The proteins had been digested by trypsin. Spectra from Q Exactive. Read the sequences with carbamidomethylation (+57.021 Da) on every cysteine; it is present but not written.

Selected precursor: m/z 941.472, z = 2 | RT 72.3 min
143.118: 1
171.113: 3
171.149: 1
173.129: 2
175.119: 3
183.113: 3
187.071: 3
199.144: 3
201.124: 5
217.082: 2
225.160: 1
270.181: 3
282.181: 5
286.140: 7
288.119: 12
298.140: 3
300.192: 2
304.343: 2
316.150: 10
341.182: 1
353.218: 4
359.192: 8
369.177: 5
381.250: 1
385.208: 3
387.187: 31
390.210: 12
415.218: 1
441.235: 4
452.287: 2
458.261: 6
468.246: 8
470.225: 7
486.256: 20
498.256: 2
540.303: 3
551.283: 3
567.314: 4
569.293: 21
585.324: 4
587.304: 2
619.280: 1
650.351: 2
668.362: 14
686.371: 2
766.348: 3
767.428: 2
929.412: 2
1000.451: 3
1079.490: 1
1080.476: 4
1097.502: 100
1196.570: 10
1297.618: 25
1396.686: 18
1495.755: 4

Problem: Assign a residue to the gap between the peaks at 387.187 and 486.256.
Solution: Between the peaks lies a gap of 99.069, matching valine (V), for which the residue mass is 99.068.

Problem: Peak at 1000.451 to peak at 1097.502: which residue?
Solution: Taking the difference yields 97.051, in agreement with proline (P), residue mass 97.053.

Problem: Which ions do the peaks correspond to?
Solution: 175.12 is y(1) +R, 390.21 is y(3) +SQ, 619.28 is y(5) +ND, 766.35 is y(6) +F, 929.41 is y(7) +Y, 1000.45 is y(8) +A, 1097.50 is y(9) +P, 1196.57 is y(10) +V, 1297.62 is y(11) +T, 1396.69 is y(12) +V, 1495.76 is y(13) +V, 201.12 is b(2) +VT, 316.15 is b(3) +D, 387.19 is b(4) +A, 486.26 is b(5) +V, 585.32 is b(6) +V, 686.37 is b(7) +T, 1079.49 is y(9)-H2O, 1080.48 is y(9)-NH3, 183.11 is b(2)-H2O, 298.14 is b(3)-H2O, 369.18 is b(4)-H2O, 468.25 is b(5)-H2O, 567.31 is b(6)-H2O, 668.36 is b(7)-H2O, 767.43 is b(8)-H2O, 173.13 is a(2), 359.19 is a(4), 458.26 is a(5), 143.12 is int(AV-CO), 171.11 is int(AV), 171.15 is int(VV-CO), 187.07 is int(DA), 199.14 is int(VV), 217.08 is int(TD), 270.18 is int(AVV), 282.18 is int(VVT-H2O), 286.14 is int(DAV), 288.12 is int(TDA), 300.19 is int(VVT), 385.21 is int(DAVV)

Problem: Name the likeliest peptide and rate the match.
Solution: VTDAVVTVPAYFNDSQR (99%)

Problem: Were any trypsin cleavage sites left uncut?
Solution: There are none.

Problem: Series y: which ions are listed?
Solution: y1, y3, y5, y6, y7, y8, y9, y10, y11, y12 and y13.